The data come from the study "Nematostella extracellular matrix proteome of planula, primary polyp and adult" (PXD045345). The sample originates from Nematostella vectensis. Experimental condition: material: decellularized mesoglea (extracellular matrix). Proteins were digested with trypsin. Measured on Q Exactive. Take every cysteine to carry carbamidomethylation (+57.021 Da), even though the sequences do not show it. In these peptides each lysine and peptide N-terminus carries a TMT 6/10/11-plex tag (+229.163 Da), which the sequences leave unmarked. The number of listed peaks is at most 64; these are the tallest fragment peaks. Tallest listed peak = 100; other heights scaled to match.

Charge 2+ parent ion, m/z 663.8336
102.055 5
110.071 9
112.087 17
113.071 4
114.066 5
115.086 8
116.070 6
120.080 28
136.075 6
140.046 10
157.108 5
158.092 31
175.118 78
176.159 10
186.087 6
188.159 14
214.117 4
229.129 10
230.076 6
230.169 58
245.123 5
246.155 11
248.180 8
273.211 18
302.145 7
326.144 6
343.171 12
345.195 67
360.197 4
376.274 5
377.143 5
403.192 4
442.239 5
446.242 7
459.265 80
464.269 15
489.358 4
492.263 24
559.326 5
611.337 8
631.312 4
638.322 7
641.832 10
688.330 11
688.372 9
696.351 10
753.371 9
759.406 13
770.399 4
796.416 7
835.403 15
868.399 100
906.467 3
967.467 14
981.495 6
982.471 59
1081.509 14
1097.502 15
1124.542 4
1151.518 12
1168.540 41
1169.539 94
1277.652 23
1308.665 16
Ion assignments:
175.118,y1 +R
246.155,y2 +A
360.197,y3 +N
459.265,y4 +V
631.312,y6 +GD
688.330,y7 +G
835.403,y8 +F
982.471,y9 +F
345.195,b1 +D
492.263,b2 +F
696.351,b4 +FG
753.371,b5 +G
868.399,b6 +D
967.467,b7 +V
1081.509,b8 +N
157.108,y1-18
158.092,y1-17
229.129,y2-17
343.171,y3-17
442.239,y4-17
464.269,a2
611.337,a3
186.087,internal NA
214.117,internal VN
230.076,internal GGD
377.143,internal FGGD
112.087,imm R-17
120.080,imm F
230.169,tag ion
Best candidate: DFFGGDVNAR
P(correct): 0.99
Other contenders: nothing close
Molecular formula: C56[13C]4H88N15[15N]O18
Monoisotopic mass: 1325.6567 Da
Precursor mass error: -3.1 ppm
Intensity explained: 63%
Cleavages seen: 9 of 9
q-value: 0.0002
Source protein: SAFB-like transcription modulator (NEMVEDRAFT_v1g244062, A7SAZ9)
Location: 774-783
Precursor neutral mass: 1325.653 Da